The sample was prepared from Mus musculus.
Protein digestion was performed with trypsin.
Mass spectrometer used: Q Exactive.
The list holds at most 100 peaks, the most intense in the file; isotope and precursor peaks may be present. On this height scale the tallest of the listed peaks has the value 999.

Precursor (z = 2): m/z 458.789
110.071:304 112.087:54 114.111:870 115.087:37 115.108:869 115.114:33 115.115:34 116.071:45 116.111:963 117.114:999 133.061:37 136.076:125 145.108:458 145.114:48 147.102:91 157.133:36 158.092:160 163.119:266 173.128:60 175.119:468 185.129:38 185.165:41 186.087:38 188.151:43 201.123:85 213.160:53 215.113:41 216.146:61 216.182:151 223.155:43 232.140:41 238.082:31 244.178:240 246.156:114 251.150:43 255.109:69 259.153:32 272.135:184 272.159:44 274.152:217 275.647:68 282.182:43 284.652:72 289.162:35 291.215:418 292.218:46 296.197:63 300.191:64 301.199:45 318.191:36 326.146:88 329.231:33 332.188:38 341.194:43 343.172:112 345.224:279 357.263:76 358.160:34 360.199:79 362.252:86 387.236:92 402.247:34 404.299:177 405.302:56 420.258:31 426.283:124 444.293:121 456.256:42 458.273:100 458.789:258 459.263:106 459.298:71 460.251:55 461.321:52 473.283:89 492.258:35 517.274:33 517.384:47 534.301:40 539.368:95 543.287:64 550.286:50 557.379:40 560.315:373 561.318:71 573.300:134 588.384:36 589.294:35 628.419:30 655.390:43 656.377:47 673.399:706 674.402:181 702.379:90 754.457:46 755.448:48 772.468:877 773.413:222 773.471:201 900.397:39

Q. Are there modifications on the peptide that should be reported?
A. Yes. To report: an iTRAQ 4-plex tag on the N-terminus.

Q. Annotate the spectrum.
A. 175.119 -> y1, 289.162 -> y2, 360.199 -> y3, 473.283 -> y4, 560.315 -> y5, 673.399 -> y6, 244.178 -> b1, 357.263 -> b2, 444.293 -> b3, 557.379 -> b4, 628.419 -> b5, 158.092 -> y1-NH3, 272.135 -> y2-NH3, 343.172 -> y3-NH3, 456.256 -> y4-NH3, 543.287 -> y5-NH3, 655.390 -> y6-H2O, 656.377 -> y6-NH3, 426.283 -> b3-H2O, 539.368 -> b4-H2O, 216.182 -> a1, 458.789 -> prec^2+, 272.159 -> internal-SLA, 112.087 -> Imm-R-NH3, 145.108 -> intact tag, 114.111 -> reporter ion, 115.108 -> reporter ion, 115.114 -> reporter ion, 115.115 -> reporter ion, 116.111 -> reporter ion, 117.114 -> reporter ion, 561.318 -> y5 iso1, 674.402 -> y6 iso1

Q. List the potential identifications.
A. [+144.1021]-VISLANR
Assignment confidence: firm, 99%

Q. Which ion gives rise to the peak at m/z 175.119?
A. m/z 175.119 corresponds to y1, i.e. the last residue (R), charge 1+.

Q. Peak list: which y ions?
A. y1, y2, y3, y4, y5 and y6.

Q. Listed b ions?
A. b1, b2, b3, b4 and b5.

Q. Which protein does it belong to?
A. Dynein axonemal heavy chain 17 (Dnah17, Q69Z23), residues 3304 to 3310.